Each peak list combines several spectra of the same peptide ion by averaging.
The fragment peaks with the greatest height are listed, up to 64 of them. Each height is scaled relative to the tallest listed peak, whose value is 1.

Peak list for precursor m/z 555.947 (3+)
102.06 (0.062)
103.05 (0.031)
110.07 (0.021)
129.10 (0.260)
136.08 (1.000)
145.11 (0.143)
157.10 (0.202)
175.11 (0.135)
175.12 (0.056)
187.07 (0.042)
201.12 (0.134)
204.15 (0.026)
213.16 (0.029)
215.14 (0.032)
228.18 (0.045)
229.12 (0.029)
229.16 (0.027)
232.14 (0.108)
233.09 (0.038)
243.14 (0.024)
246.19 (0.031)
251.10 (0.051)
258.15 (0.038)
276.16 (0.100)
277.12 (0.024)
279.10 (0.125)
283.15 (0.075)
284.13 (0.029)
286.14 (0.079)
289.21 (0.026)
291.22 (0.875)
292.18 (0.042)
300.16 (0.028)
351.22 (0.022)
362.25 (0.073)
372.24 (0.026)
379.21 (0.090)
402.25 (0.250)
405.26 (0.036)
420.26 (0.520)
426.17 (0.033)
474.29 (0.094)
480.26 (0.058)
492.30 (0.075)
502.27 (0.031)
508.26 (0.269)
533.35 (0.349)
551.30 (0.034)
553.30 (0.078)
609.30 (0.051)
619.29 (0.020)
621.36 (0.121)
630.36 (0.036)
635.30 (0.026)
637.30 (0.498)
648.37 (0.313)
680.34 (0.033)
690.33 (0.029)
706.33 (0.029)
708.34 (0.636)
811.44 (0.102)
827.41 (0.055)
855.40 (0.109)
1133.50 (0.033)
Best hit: [iTRAQ4plex]-SFEEAFYDLEK[iTRAQ4plex] [near certain]
Formula: C72[13C]6H112N14[15N]2O24
Share of listed intensity explained: 76%
Order not shown by the fragments: none
Matched peaks:
291.22 y1 +K[iTRAQ4plex]
420.26 y2 +E
533.35 y3 +L
648.37 y4 +D
811.44 y5 +Y
232.14 b1 +[iTRAQ4plex]-S
379.21 b2 +F
508.26 b3 +E
637.30 b4 +E
708.34 b5 +A
855.40 b6 +F
1133.50 b8 +YD
402.25 y2-H2O
630.36 y4-H2O
619.29 b4-H2O
690.33 b5-H2O
204.15 a1
351.22 a2
480.26 a3
609.30 a4
680.34 a5
827.41 a6
201.12 internal DL-CO
215.14 internal LE-CO
229.12 internal DL
243.14 internal LE
251.10 internal YD-CO
277.12 internal FE
279.10 internal YD
426.17 internal FYD
102.06 E immonium
136.08 Y immonium
145.11 whole tag

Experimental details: Sample from Plasmodium falciparum. The peptide ions were fragmented by HCD.